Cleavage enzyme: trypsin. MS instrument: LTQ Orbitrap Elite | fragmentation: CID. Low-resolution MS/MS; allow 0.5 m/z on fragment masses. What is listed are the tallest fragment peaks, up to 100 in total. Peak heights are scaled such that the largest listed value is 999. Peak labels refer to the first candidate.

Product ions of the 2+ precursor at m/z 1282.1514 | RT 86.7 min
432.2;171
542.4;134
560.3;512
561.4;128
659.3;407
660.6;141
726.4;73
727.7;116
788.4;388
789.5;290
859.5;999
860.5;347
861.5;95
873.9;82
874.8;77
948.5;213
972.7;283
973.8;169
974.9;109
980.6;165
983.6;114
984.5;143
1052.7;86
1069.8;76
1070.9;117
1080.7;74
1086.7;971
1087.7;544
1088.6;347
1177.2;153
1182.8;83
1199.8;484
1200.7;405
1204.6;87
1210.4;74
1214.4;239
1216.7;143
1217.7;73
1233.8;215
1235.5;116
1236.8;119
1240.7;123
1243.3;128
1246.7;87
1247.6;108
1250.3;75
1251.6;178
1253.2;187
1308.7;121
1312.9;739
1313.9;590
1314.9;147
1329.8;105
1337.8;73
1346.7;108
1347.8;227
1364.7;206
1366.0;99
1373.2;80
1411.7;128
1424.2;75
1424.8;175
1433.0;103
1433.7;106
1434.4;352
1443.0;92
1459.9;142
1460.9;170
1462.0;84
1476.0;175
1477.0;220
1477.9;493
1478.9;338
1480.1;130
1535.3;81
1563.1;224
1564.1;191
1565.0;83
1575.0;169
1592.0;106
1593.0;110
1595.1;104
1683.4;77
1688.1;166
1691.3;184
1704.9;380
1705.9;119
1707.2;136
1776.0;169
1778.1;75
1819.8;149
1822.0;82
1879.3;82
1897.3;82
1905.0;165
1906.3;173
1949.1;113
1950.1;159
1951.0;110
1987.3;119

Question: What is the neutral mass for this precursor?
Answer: The m/z less the proton mass (1.00728), all multiplied by 2, is 2562.288 Da.

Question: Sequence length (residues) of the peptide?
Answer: 23 residues in total.

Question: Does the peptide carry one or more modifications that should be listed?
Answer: No modifications to list.

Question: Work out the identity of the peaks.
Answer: y4+ (432.2); y5-H2O+ (542.4); y5+ (560.3); y5+ M+1 (561.4); y6+ (659.3); b7-H2O+ (726.4); y7+ (788.4); y8+ (859.5); y8+ M+1 (860.5); y9+ (972.7); y9+ M+1 (973.8); b9-H2O+ (983.6); b9-NH3+ (984.5); y10-NH3+ (1069.8); y10+ (1086.7); y10+ M+1 (1087.7); y11-NH3+ (1182.8); y11+ (1199.8); y11+ M+1 (1200.7); b11+ (1251.6); y12+ (1312.9); y12+ M+1 (1313.9); b12-H2O+ (1346.7); b12-NH3+ (1347.8); b12+ (1364.7); b13-H2O+ (1459.9); b13-NH3+ (1460.9); b13-NH3+ M+1 (1462.0); y13+ (1476.0); b13+ (1477.9); b13+ M+1 (1478.9); y14+ (1563.1); y14+ M+1 (1564.1); b14+ (1592.0); b14+ M+1 (1593.0); b15+ (1704.9); b15+ M+1 (1705.9); b16+ (1776.0); y16+ (1819.8); b17+ (1905.0); y17+ (1949.1); y17+ M+1 (1950.1)

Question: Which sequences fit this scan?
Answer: SNSQVVEEQSYLLNIAEVQAVSR, probability 0.99

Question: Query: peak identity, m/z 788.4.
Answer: The peak at m/z 788.4 is y7+: the last 7 residues (EVQAVSR), charge 1+.

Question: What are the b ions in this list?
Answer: b11, b12, b13, b14, b15, b16 and b17.